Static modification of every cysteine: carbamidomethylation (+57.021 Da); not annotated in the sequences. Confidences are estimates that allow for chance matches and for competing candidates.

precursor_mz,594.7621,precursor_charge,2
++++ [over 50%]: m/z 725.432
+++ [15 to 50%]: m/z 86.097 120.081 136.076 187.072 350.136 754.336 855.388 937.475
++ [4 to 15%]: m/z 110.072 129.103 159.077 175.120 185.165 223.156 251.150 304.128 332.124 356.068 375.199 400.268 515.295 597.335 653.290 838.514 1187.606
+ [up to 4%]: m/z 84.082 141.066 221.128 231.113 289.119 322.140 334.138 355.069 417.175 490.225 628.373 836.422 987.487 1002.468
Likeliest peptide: DAFTTYDAER (99%)
Elemental formula: C51H73N13O20
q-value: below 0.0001
Measured neutral mass: 1187.510 Da
Order not shown by the fragments: D1-A2, A8-E9
Ions assigned: 120.081 is immonium F; 136.076 is immonium Y; 159.077 is a2; 175.120 is y1; 187.072 is b2; 334.138 is b3; 350.136 is int. YDA; 375.199 is y3; 417.175 is b4-H2O; 490.225 is y4; 653.290 is y5; 754.336 is y6; 855.388 is y7; 1002.468 is y8

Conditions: The sample was prepared from Verticillium dahliae JR2. Experimental condition: strain: JR2; material: mycelium; medium: potato dextrose medium; time: 72 h growth; extract: GFP-Trap affinity pull-down. Proteolysis: trypsin. For these measurements the instrument was Q Exactive HF. The peak lists were processed by MaxQuant, which moves fragments of known charge to their 1+ m/z.